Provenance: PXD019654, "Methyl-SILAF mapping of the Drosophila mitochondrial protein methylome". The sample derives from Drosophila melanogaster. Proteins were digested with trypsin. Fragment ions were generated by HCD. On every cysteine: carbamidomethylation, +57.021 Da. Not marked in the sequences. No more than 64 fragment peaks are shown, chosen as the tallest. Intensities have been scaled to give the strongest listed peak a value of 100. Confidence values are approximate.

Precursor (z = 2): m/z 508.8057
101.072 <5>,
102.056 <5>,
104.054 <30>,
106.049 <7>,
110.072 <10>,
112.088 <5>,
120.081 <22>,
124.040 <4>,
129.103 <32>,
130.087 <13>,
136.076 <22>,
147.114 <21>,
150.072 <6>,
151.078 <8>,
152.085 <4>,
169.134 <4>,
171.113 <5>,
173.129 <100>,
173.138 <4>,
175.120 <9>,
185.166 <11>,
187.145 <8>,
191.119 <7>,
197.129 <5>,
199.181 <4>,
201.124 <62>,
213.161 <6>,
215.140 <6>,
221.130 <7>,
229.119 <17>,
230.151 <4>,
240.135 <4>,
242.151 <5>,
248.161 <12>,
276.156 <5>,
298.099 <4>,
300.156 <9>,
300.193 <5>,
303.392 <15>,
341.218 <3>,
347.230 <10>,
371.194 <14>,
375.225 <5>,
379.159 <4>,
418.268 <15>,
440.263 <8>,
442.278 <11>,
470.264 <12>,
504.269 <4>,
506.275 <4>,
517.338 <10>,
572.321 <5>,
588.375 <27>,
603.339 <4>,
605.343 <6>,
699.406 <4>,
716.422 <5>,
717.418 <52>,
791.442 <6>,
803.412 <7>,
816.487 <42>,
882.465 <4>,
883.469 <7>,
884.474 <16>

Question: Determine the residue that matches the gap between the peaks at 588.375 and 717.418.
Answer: A residue mass of 129.043, that of glutamate (E), matches the observed gap of 129.043.

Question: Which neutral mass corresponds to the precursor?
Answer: Mass (neutral) 1015.597 Da, computed as (m/z − 1.00728) × 2.

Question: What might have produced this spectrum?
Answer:
- SLVEAVAVTK (very strong)

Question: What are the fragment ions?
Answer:
m/z 173.13: a2
m/z 201.12: b2
m/z 717.42: y7
m/z 816.49: y8
m/z 129.10: y1-H2O
m/z 588.38: y6
m/z 147.11: y1
m/z 229.12: internal VE
m/z 418.27: y4
m/z 371.19: internal EAVA
m/z 130.09: y1-NH3
m/z 248.16: y2
m/z 185.17: internal LV-CO
m/z 517.34: y5
m/z 347.23: y3
m/z 300.16: internal VEA
m/z 213.16: internal LV
m/z 300.19: b3
m/z 242.15: internal AVA
m/z 102.06: immonium E
m/z 171.11: internal AV
m/z 699.41: y7-H2O
m/z 230.15: y2-H2O
m/z 341.22: internal AVAV

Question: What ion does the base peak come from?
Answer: That peak, m/z 173.129, is a2: the first 2 residues (SL), charge 1+, minus CO.

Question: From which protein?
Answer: Large ribosomal subunit protein mL42 (mRpL42, Q7K0A0), residues 27 to 36.